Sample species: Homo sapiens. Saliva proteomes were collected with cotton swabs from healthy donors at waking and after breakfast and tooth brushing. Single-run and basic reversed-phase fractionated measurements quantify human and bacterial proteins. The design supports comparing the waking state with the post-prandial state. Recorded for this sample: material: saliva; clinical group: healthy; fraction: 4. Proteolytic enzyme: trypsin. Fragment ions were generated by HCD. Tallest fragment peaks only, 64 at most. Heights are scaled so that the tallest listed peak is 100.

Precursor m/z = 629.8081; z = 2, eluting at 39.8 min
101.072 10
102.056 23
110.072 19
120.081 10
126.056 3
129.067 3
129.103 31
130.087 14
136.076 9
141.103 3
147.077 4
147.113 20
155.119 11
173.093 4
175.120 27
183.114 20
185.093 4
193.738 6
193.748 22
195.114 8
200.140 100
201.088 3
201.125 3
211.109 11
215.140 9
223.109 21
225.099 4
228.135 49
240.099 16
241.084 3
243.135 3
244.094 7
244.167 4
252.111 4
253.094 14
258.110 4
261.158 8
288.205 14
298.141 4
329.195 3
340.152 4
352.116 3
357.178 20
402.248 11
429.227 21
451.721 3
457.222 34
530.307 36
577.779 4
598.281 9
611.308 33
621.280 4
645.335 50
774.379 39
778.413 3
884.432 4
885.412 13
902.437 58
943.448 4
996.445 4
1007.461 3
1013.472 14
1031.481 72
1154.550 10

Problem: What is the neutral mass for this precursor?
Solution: Neutral mass: 1257.602 Da; formula: (m/z − 1.00728) × 2.

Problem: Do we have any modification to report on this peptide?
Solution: Yes, list deamidation on N6.

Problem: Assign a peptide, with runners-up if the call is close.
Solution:
1) NLEQEN(+0.98)QNLR | 98%

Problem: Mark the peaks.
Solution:
m/z 200.140: a2
m/z 1031.481: y8
m/z 902.437: y7
m/z 645.335: y5
m/z 228.135: b2
m/z 774.379: y6
m/z 530.307: y4
m/z 175.120: y1
m/z 102.056: imm. E
m/z 357.178: b3
m/z 240.099: EQ-H2O internal
m/z 288.205: y2
m/z 1013.472: y8-H2O
m/z 885.412: y7-NH3
m/z 211.109: b2-NH3
m/z 402.248: y3
m/z 101.072: imm. Q
m/z 215.140: LE-CO internal
m/z 244.094: N(+0.98)Q internal
m/z 258.110: EQ internal
m/z 340.152: b3-NH3
m/z 884.432: y7-H2O
m/z 451.721: y7++
m/z 243.135: LE internal

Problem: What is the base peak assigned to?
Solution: That's a2 at m/z 200.140, in other words the first 2 residues (NL), charge 1+, minus CO.